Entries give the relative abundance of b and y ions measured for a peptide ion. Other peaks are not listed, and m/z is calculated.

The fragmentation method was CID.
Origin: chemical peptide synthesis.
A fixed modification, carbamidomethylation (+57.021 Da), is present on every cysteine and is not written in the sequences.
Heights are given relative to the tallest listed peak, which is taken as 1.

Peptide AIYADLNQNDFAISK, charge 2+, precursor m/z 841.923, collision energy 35
```
347.23;0.190 (y3)
348.19;0.100 (b3)
418.27;0.180 (y4)
419.23;0.080 (b4)
534.26;0.180 (b5)
565.33;0.170 (y5)
632.81;0.020 (y11++)
647.34;0.380 (b6)
680.36;0.130 (y6)
749.86;0.930 (y13++)
761.38;0.110 (b7)
794.40;0.410 (y7)
889.44;0.160 (b8)
922.46;0.300 (y8)
1003.48;0.090 (b9)
1036.51;1.000 (y9)
1118.51;0.140 (b10)
1149.59;0.300 (y10)
1264.62;0.470 (y11)
1265.58;0.290 (b11)
1335.65;0.240 (y12)
1336.62;0.340 (b12)
1449.70;0.790 (b13)
1498.72;0.050 (y13)
1536.73;0.140 (b14)
```

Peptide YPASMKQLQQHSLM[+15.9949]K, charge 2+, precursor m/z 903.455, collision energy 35
```
403.70;0.083 (b7++)
407.23;0.167 (y3)
494.26;0.250 (y4)
550.23;0.250 (b5)
588.30;0.083 (b10++)
631.32;0.417 (y5)
656.83;0.167 (b11++)
678.33;0.333 (b6)
694.36;0.167 (y11++)
700.34;0.083 (b12++)
737.88;0.417 (y12++)
756.89;0.417 (b13++)
759.38;0.250 (y6)
773.40;0.250 (y13++)
806.39;0.250 (b7)
821.92;0.417 (y14++)
830.40;1.000 (b14++)
887.44;0.250 (y7)
919.47;0.250 (b8)
1000.52;0.417 (y8)
1047.53;0.333 (b9)
1128.58;0.333 (y9)
1175.59;0.500 (b10)
1256.68;0.250 (y10)
1312.65;0.667 (b11)
1387.72;0.083 (y11)
1399.68;0.333 (b12)
1474.75;0.083 (y12)
1512.76;0.333 (b13)
```

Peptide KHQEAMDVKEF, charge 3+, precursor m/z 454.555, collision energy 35
```
166.09;0.130 (y1)
262.13;0.070 (b4++)
266.16;0.120 (b2)
295.13;0.040 (y2)
297.65;0.390 (b5++)
319.16;0.060 (y5++)
363.17;0.460 (b6++)
384.68;0.270 (y6++)
394.22;0.090 (b3)
420.20;0.060 (y7++)
420.69;0.550 (b7++)
423.22;0.270 (y3)
470.22;0.070 (b8++)
522.29;0.410 (y4)
523.26;0.170 (b4)
534.27;0.130 (b9++)
548.75;0.090 (y9++)
594.30;0.200 (b5)
598.79;0.260 (b10++)
617.28;0.050 (y10++)
637.32;1.000 (y5)
725.34;0.060 (b6)
768.36;0.340 (y6)
839.40;0.060 (y7)
840.37;0.060 (b7)
939.44;0.060 (b8)
```

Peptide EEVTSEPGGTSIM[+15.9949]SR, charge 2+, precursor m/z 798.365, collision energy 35
```
259.09;0.010 (b2)
358.16;0.020 (b3)
409.19;0.020 (y3)
459.21;0.020 (b4)
461.23;0.020 (y9++)
546.24;0.020 (b5)
609.30;0.050 (y5)
619.79;0.020 (y12++)
669.32;0.060 (y13++)
675.28;0.210 (b6)
710.35;0.020 (y6)
767.37;0.040 (y7)
824.39;0.020 (y8)
921.45;1.000 (y9)
987.43;0.020 (b10)
1050.49;0.100 (y10)
1137.52;0.070 (y11)
1187.54;0.020 (b12)
1238.57;0.090 (y12)
```

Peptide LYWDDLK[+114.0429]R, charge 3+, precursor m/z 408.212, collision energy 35
```
175.12;0.030 (y1)
209.13;0.010 (y2++)
265.67;0.050 (y3++)
277.15;0.190 (b2)
323.19;0.040 (y4++)
380.70;0.050 (y5++)
417.26;0.130 (y2)
463.23;0.010 (b3)
473.74;1.000 (y6++)
530.34;0.030 (y3)
555.27;0.430 (y7++)
578.26;0.020 (b4)
645.37;0.040 (y4)
693.29;0.050 (b5)
760.39;0.030 (y5)
```

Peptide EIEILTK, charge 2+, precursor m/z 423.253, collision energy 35
```
147.11;0.020 (y1)
243.13;0.030 (b2)
248.16;0.380 (y2)
302.19;0.030 (y5++)
361.24;1.000 (y3)
474.33;0.130 (y4)
603.37;0.130 (y5)
716.46;0.010 (y6)
```

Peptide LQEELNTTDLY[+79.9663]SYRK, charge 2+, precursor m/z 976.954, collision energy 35
```
303.21;0.050 (y2)
371.19;0.100 (b3)
466.28;0.070 (y3)
500.24;0.170 (b4)
512.73;0.030 (y7++)
553.31;0.430 (y4)
563.25;0.030 (y8++)
613.32;0.140 (b5)
670.80;0.090 (y10++)
727.36;0.250 (b6)
791.86;0.230 (y12++)
796.34;0.460 (y5)
828.41;0.090 (b7)
856.38;0.360 (y13++)
903.90;0.280 (b14++)
909.42;1.000 (y6)
920.41;0.110 (y14++)
929.46;0.180 (b8)
1024.45;0.490 (y7)
1044.48;0.260 (b9)
1125.50;0.630 (y8)
1157.57;0.080 (b10)
1226.55;0.800 (y9)
1340.59;0.910 (y10)
1400.60;0.100 (b11)
1453.67;0.480 (y11)
1487.63;0.010 (b12)
1582.71;0.110 (y12)
1650.69;0.030 (b13)
1711.76;0.130 (y13)
1806.79;0.030 (b14)
```

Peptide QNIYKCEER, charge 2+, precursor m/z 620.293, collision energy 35
```
175.12;0.020 (y1)
243.11;0.140 (b2)
304.16;0.960 (y2)
356.19;0.260 (b3)
361.17;0.030 (y5++)
433.20;0.190 (y3)
442.70;0.270 (y6++)
499.24;0.130 (y7++)
519.26;0.100 (b4)
533.24;0.020 (b8++)
556.26;0.370 (y8++)
593.23;1.000 (y4)
647.35;0.020 (b5)
721.33;0.610 (y5)
807.38;0.010 (b6)
884.39;0.990 (y6)
936.42;0.500 (b7)
997.48;0.440 (y7)
1065.47;0.090 (b8)
1111.52;0.050 (y8)
```

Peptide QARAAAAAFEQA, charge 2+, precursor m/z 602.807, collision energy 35
```
200.10;0.090 (b2)
218.11;0.120 (y2)
320.68;0.020 (b7++)
347.16;0.100 (y3)
356.20;0.070 (b3)
427.24;0.020 (b4)
429.73;0.110 (b9++)
494.22;0.770 (y4)
498.28;0.090 (b5)
503.26;0.160 (y10++)
538.78;0.010 (y11++)
558.28;1.000 (b11++)
565.26;0.170 (y5)
569.32;0.150 (b6)
636.30;0.080 (y6)
640.35;0.310 (b7)
707.34;0.060 (y7)
711.39;0.640 (b8)
778.37;0.020 (y8)
849.41;0.020 (y9)
858.46;0.510 (b9)
987.50;0.440 (b10)
1005.51;0.010 (y10)
```